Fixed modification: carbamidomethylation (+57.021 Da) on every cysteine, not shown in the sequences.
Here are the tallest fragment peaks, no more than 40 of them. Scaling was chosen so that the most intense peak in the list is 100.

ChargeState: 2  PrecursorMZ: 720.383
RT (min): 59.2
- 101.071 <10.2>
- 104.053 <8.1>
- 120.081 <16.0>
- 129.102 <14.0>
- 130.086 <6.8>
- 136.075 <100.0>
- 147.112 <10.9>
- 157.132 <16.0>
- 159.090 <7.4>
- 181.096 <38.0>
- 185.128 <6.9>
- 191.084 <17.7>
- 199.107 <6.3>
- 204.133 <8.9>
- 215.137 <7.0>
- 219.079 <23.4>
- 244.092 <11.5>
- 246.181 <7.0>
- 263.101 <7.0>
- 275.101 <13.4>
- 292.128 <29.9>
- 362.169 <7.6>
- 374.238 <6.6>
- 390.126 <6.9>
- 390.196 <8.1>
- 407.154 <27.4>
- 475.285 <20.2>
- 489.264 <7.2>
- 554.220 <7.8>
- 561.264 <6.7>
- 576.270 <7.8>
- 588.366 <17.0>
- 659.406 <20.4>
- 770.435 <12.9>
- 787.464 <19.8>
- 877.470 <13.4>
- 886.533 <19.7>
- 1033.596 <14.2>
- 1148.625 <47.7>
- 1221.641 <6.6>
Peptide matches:
1. YQDFVQALTQVK	almost certain
Chemical formula: C66H102N16O20; Share of listed intensity explained: 75%; Bond coverage: 10 of 11; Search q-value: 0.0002; Measured neutral mass: 1438.751 Da; Stretches of unproven order: Y1-Q2
Peaks accounted for: 147.11 (y1), 246.18 (y2), 374.24 (y3), 475.29 (y4), 588.37 (y5), 659.41 (y6), 787.46 (y7), 886.53 (y8), 1033.60 (y9), 1148.63 (y10), 292.13 (b2), 407.15 (b3), 554.22 (b4), 129.10 (y1-H2O), 130.09 (y1-NH3), 770.44 (y7-NH3), 275.10 (b2-NH3), 390.13 (b3-NH3), 157.13 (int. AL-CO), 185.13 (int. AL), 215.14 (int. LT), 244.09 (int. QD), 263.10 (int. DF), 362.17 (int. DFV), 101.07 (immonium Q), 120.08 (immonium F), 136.08 (immonium Y)

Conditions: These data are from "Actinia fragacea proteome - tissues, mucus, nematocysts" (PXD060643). Taxonomy: Actinia fragacea. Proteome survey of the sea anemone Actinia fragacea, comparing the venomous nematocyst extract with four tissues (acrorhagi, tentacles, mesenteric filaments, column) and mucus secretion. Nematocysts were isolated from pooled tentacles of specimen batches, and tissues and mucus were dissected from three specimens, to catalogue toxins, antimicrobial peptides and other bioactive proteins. Conditions of this sample: extract: SDT buffer protein extract, trypsin digest. Proteolysis: trypsin. Analysis was carried out on Q Exactive HF.